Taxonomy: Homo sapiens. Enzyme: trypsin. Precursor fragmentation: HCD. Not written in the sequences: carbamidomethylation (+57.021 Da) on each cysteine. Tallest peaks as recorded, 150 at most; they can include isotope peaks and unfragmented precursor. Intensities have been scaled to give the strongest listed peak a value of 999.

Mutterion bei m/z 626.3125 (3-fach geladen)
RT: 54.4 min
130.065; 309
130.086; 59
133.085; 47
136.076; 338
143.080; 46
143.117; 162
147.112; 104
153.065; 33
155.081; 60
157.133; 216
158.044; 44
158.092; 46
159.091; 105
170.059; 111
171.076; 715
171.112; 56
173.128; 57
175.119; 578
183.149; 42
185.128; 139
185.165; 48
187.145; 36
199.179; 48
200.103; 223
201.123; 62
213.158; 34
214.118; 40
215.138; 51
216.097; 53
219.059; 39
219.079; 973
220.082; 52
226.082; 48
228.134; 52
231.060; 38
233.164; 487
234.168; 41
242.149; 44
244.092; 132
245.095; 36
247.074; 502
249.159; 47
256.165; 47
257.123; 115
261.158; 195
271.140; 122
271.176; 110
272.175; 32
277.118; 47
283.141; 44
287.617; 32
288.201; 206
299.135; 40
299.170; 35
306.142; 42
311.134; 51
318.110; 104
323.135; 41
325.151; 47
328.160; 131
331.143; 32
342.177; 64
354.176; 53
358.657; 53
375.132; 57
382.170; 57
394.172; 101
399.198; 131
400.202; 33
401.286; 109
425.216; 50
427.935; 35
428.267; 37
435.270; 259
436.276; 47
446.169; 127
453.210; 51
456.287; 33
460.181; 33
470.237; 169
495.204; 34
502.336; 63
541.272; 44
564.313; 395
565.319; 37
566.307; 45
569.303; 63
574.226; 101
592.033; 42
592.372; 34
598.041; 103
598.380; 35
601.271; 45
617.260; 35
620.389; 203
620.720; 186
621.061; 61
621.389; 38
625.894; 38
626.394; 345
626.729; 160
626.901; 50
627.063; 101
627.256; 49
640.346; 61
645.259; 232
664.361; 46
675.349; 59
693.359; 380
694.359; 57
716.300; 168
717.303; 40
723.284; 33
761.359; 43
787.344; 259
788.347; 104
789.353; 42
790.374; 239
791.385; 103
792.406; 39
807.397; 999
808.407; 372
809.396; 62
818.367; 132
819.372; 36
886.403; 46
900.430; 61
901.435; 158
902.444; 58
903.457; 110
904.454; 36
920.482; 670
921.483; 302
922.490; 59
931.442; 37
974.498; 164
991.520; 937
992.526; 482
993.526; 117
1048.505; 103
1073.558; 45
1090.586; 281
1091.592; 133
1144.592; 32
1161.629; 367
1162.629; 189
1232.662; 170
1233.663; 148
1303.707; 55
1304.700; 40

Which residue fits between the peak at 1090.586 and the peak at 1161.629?
The spacing of 71.043 matches alanine (A), whose residue mass is 71.037.

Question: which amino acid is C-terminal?
Arginine [R].

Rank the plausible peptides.
1) DMAGAQAAAVALNEEFLR (confident, 99%)

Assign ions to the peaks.
175.119 → y1 +R
288.201 → y2 +L
435.270 → y3 +F
564.313 → y4 +E
693.359 → y5 +E
807.397 → y6 +N
920.482 → y7 +L
991.520 → y8 +A
1090.586 → y9 +V
1161.629 → y10 +A
1232.662 → y11 +A
1303.707 → y12 +A
247.074 → b2 +DM
318.110 → b3 +A
375.132 → b4 +G
446.169 → b5 +A
574.226 → b6 +Q
645.259 → b7 +A
716.300 → b8 +A
787.344 → b9 +A
886.403 → b10 +V
158.092 → y1-NH3
271.176 → y2-NH3
675.349 → y5-H2O
790.374 → y6-NH3
903.457 → y7-NH3
974.498 → y8-NH3
1073.558 → y9-NH3
1144.592 → y10-NH3
219.079 → a2
143.080 → internal AA
143.117 → internal AV-CO
157.133 → internal AL-CO
171.112 → internal AV
185.128 → internal AL
200.103 → internal AQ
214.118 → internal AAA
216.097 → internal NE-CO
226.082 → internal NE-H2O
228.134 → internal LN
233.164 → internal FL-CO
242.149 → internal AAV
244.092 → internal NE
257.123 → internal GAQ
261.158 → internal FL
271.140 → internal AQA
277.118 → internal EF
299.170 → internal ALN
328.160 → internal AGAQ
331.143 → internal MAGA
342.177 → internal AQAA
220.082 → a2+i
234.168 → internal FL-CO+i
245.095 → internal NE+i
436.276 → y3+i
565.319 → y4+i
694.359 → y5+i
717.303 → b8+i
788.347 → b9+i
789.353 → b9+2i
808.407 → y6+i
904.454 → y7-NH3+i
921.483 → y7+i
922.490 → y7+2i
992.526 → y8+i
993.526 → y8+2i
1091.592 → y9+i
1162.629 → y10+i
1233.663 → y11+i
1304.700 → y12+i

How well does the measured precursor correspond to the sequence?
+0.4 ppm, based on a calculated m/z of 626.3122.

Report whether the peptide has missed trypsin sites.
No missed cleavages.